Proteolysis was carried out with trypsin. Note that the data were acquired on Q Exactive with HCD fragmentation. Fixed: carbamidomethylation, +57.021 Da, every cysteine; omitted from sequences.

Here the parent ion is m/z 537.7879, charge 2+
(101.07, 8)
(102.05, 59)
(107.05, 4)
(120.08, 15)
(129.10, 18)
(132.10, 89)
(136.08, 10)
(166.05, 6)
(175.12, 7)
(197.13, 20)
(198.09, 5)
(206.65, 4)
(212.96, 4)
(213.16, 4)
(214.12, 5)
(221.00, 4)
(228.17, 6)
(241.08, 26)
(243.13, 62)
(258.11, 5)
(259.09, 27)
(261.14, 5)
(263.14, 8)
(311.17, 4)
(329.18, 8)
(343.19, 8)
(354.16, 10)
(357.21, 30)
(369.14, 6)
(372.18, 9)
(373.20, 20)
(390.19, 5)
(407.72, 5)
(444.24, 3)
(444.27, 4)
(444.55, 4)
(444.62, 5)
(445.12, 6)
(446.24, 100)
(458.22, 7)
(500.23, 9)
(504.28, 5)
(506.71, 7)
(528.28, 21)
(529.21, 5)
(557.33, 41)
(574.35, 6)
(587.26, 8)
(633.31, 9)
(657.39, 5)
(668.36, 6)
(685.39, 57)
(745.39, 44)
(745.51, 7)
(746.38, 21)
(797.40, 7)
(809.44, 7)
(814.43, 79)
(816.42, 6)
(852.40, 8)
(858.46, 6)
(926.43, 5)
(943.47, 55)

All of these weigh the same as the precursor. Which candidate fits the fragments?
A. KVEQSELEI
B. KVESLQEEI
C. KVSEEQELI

B - KVESLQEEI.

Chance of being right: 99%
Labelled peaks:
101.07 → immonium Q
102.05 → immonium E
132.10 → y1
214.12 → b4-NH3 2+
228.17 → b2
241.08 → int EE-H2O
243.13 → y2-H2O
258.11 → int QE
259.09 → int EE
261.14 → y2
311.17 → int SLQ-H2O
329.18 → int SLQ
343.19 → b6 2+
357.21 → b3
372.18 → y3-H2O
390.19 → y3
407.72 → b7 2+
444.24 → b4
458.22 → int ESLQ
500.23 → y4-H2O
557.33 → b5
657.39 → a6
668.36 → b6-NH3
685.39 → b6
797.40 → b7-NH3
814.43 → b7
926.43 → b8-NH3
943.47 → b8